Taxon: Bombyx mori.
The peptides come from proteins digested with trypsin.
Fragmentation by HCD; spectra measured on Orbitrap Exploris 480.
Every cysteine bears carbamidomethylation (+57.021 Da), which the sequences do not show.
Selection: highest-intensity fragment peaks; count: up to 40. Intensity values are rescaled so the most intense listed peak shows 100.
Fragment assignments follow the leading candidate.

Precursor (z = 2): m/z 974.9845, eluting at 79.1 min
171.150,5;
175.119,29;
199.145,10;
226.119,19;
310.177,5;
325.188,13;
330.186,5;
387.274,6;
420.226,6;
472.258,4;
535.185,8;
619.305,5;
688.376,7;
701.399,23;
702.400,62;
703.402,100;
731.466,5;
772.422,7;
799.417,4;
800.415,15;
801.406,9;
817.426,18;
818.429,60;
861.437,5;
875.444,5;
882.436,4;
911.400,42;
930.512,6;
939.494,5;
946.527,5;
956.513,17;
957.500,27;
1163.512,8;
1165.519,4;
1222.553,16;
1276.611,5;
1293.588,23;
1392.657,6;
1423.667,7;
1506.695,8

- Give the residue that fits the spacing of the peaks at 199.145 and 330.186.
  Gap of 131.041 observed, consistent with residue mass 131.040 for methionine (M).

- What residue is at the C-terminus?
  Arginine (R)

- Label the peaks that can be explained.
  y1 (175.119), y6 (688.376), y11 (1222.553), y12 (1293.588), y13 (1392.657), y14 (1506.695), b2 (199.145), b3 (330.186), y4-NH3 (472.258), a2 (171.150)

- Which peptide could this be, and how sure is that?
  VVMLNVAGCTTDQASLNR (confident, 99%)

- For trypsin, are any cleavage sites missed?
  Count: 0.